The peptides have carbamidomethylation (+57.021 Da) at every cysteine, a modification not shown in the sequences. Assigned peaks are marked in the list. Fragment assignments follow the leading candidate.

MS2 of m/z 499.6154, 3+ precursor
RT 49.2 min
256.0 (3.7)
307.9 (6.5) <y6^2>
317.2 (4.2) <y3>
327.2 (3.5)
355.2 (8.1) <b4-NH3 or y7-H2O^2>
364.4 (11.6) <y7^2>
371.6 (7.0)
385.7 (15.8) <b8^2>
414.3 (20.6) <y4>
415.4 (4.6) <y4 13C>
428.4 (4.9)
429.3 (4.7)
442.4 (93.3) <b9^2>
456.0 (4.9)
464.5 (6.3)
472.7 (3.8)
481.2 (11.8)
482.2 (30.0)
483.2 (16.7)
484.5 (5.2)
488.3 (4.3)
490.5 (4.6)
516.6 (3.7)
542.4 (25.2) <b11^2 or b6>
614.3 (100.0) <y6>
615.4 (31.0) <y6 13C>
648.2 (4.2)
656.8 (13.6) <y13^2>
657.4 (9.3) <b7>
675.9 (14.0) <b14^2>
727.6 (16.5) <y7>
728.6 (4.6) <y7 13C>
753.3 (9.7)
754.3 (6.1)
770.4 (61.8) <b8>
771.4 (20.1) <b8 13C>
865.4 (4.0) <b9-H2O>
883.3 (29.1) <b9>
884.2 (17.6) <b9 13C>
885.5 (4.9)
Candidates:
  NAEGGLDILISPAVK	99%
Modified residues: none
Elemental formula: C66H113N17O22
Precursor mass error: -0.2 ppm
Explained intensity: 79%
Cleavages seen: 7 of 14
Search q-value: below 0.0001
Residues whose order the peaks leave open: N1-A2, E3-D7, I10-S11, A13-V14

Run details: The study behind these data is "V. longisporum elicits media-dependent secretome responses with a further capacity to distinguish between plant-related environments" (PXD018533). The sample under study is from Verticillium longisporum. Experimental condition: strain: Vl43; material: culture supernatant (exoproteome); medium: simulated xylem medium; time: 4 days in test medium after 4 days pre-culture. Digest: trypsin. For these measurements the instrument was LTQ Orbitrap Velos and fragmentation was done by CID. Fragments were measured at unit resolution, so match them within 0.5 m/z.